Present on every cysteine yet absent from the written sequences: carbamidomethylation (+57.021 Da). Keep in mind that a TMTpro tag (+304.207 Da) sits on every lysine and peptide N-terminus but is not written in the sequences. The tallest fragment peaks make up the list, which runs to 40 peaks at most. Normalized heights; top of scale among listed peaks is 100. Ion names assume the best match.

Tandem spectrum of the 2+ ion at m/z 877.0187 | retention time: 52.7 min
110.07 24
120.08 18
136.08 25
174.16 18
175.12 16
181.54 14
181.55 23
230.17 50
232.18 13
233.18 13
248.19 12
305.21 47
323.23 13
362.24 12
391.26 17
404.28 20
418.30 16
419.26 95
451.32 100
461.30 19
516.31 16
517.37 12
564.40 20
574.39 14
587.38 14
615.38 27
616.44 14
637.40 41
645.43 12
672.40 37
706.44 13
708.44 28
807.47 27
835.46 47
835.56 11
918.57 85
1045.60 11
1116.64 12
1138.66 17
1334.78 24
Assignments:
y1	451.32
b1	419.26
y5	918.57
b5	835.46
cleaved tag	305.21
y2	637.40
b4	672.40
y3	708.44
a5	807.47
b3	615.38
immonium Y	136.08
y9	1334.78
y7	1138.66
a1	391.26
b2	516.31
a3	587.38
b8	1116.64
b7	1045.60
Top candidate: NPVGYPLAWK (confidence 0.99)
Mods: only the fixed ones
Calculated mass: 1752.0220 Da
Error: +0.5 ppm
Intensity explained: 64%
Neutral mass: 1752.023 Da
Order not fixed by the main ion series: P6-L7

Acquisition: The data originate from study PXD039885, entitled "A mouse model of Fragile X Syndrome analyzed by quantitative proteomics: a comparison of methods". Sample: Mus musculus. Conditions of this sample: material: cerebellum; tmt mix: wild type and Fmr1 knockout. The peptides come from proteins digested with trypsin. Run on Orbitrap Eclipse, fragmented with HCD.